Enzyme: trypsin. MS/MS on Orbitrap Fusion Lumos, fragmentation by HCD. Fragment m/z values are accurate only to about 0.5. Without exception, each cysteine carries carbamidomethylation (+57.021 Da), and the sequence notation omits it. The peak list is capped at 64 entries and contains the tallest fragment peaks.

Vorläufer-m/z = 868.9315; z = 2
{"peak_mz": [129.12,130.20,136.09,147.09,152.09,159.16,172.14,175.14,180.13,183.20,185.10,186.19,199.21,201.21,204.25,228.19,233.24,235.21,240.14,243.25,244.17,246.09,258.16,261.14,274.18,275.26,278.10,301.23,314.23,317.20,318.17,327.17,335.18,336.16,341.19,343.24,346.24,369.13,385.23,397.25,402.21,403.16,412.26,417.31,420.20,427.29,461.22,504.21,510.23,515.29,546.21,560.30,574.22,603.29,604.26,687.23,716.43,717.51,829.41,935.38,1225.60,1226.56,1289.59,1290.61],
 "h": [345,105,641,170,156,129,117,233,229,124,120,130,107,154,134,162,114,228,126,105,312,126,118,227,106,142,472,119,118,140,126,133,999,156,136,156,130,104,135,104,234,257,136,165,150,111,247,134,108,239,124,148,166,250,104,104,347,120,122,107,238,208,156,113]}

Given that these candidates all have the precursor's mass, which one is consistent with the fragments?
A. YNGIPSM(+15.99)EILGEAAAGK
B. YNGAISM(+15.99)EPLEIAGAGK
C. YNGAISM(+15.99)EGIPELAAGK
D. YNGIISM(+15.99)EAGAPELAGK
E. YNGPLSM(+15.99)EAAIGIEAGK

A, which is YNGIPSM(+15.99)EILGEAAAGK.

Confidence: 0.99
Peak identities:
y1 147.09
y2 204.25
y3 275.26
y4 346.24
y5 417.31
y6 546.21
y7 603.29
y8 716.43
y9 829.41
y13 1289.59
b2 278.10
b3 335.18
y1-H2O 129.12
y2-H2O 186.19
y3-NH3 258.16
b2-NH3 261.14
b3-H2O 317.20
a4 420.20
y8 isotope 717.51
y13 isotope 1290.61